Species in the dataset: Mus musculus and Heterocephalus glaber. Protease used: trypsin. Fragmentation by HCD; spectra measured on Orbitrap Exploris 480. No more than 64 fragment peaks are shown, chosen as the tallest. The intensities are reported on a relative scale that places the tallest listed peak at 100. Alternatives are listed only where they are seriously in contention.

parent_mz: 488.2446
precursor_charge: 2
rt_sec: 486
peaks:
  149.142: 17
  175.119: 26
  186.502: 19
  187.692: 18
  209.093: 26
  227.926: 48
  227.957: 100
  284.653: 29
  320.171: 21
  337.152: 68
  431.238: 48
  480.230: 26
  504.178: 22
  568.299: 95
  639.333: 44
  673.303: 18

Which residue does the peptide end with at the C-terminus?
Arginine (R)

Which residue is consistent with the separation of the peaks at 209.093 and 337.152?
The separation is 128.059, consistent with glutamine (Q) at residue mass 128.059.

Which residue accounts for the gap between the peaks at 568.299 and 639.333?
Gap of 71.034 observed, consistent with residue mass 71.037 for alanine (A).

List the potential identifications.
(-17.03)-QPQAHQQR (confidence 99%)

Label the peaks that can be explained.
175.12	y1
431.24	y3
568.30	y4
284.65	y4 2+
639.33	y5
320.17	y5 2+
209.09	b2
337.15	b3
673.30	b6

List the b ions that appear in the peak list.
b2, b3 and b6.

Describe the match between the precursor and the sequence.
Using the theoretical m/z of 488.2414, one obtains an error of +6.6 ppm.

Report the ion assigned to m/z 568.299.
The ion at m/z 568.299 is y4, corresponding to the last 4 residues (HQQR), charge 1+.

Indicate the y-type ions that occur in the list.
y1, y3, y4 and y5.